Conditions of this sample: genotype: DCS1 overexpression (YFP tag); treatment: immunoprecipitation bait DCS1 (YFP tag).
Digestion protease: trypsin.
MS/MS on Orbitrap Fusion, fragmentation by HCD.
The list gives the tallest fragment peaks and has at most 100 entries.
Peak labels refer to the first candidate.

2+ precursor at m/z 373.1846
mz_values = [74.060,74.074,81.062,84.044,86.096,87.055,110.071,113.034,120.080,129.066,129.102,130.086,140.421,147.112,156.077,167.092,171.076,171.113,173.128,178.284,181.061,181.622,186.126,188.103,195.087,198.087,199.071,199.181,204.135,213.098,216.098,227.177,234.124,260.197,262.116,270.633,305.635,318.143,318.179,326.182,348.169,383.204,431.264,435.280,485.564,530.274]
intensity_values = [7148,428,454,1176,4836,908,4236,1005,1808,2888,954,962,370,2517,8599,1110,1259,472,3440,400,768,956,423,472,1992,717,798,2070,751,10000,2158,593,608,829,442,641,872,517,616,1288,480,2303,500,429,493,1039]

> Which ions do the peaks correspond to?
156.077 = y1 +H, 213.098 = y2 +G, 326.182 = y3 +I, 383.204 = y4 +G, 530.274 = y5 +F, 216.098 = b2 +TN, 195.087 = y2-H2O, 198.087 = b2-H2O, 199.071 = b2-NH3, 74.060 = a1, 188.103 = a2, 171.113 = internal-GI, 234.124 = internal-NF-CO, 262.116 = internal-NF, 318.179 = internal-FGI, 86.096 = imm L/I, 87.055 = imm N, 110.071 = imm H, 120.080 = imm F

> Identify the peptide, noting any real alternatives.
1. TNFGIGH [very high]